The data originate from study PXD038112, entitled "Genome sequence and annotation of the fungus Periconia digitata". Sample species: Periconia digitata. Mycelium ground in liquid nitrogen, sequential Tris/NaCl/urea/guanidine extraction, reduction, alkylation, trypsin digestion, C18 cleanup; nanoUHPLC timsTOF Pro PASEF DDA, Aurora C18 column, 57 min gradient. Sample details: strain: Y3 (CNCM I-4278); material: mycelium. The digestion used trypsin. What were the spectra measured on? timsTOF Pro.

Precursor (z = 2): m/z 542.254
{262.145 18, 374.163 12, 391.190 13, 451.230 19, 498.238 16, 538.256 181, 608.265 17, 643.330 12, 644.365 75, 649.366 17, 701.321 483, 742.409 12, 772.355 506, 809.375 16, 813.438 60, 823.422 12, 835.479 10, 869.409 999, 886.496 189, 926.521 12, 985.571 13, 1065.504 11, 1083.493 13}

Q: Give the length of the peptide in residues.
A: Peptide length = 9 residues.

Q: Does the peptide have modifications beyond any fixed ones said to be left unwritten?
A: The answer is no.

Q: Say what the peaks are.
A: 262.145 is y2+, 391.190 is y3+, 538.256 is y4+, 701.321 is y5+, 772.355 is y6+, 869.409 is y7+, 374.163 is y3-NH3+, 608.265 is PAYFE internal

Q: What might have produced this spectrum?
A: DVPAYFESR
Estimated probability: 99%

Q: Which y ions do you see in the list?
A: y2, y3, y4, y5, y6 and y7.

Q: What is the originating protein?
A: Pyrimidine-specific carbamoyl phosphate synthase-aspartate carbamoyl transferase (PDIGIT_LOCUS124, A0A9W4XFX6), residues 83 to 91.

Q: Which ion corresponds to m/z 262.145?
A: It is y2+ at m/z 262.145: the last 2 residues (SR), charge 1+.

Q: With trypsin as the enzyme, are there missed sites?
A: None.